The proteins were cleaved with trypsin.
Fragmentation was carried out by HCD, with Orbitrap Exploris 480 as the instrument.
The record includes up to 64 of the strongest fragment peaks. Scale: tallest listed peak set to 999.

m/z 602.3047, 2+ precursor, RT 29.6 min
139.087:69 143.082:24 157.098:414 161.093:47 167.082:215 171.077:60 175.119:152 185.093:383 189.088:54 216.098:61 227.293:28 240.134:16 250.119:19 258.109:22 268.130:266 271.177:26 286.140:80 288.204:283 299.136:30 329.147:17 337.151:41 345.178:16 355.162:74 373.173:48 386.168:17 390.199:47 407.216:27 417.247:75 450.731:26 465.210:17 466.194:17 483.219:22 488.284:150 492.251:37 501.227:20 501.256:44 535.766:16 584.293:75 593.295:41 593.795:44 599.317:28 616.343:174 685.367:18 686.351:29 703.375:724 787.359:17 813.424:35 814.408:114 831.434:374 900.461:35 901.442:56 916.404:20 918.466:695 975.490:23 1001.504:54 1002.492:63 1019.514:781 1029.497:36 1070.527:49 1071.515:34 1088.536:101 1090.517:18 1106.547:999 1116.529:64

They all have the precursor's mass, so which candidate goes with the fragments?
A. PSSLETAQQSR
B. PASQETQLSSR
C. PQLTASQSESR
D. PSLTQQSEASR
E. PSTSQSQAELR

E; PSTSQSQAELR. Series b and y, matched ions: 6 for A, 3 for B, 4 for C, 5 for D and 17 for E.

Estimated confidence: secure, 99%
Peaks accounted for: 157.098 (a2); 161.093 (internal ST-CO); 167.082 (b2-H2O); 171.077 (internal ST-H2O); 175.119 (y1); 185.093 (b2); 189.088 (internal ST); 216.098 (internal SQ); 268.130 (b3-H2O); 271.177 (y2-NH3); 286.140 (b3); 288.204 (y2); 329.147 (internal QAE); 345.178 (a4); 355.162 (b4-H2O); 373.173 (b4); 407.216 (y7-H2O(2+)); 417.247 (y3); 450.731 (y8-H2O(2+)); 483.219 (b5-H2O); 488.284 (y4); 501.227 (b5); 501.256 (y9-H2O(2+)); 593.295 (prec-H2O(2+)); 593.795 (prec-NH3(2+)); 599.317 (y5-NH3); 616.343 (y5); 685.367 (y6-H2O); 686.351 (y6-NH3); 703.375 (y6); 787.359 (b8); 813.424 (y7-H2O); 814.408 (y7-NH3); 831.434 (y7); 900.461 (y8-H2O); 901.442 (y8-NH3); 916.404 (b9); 918.466 (y8); 1001.504 (y9-H2O); 1002.492 (y9-NH3); 1019.514 (y9); 1029.497 (b10); 1088.536 (y10-H2O); 1106.547 (y10)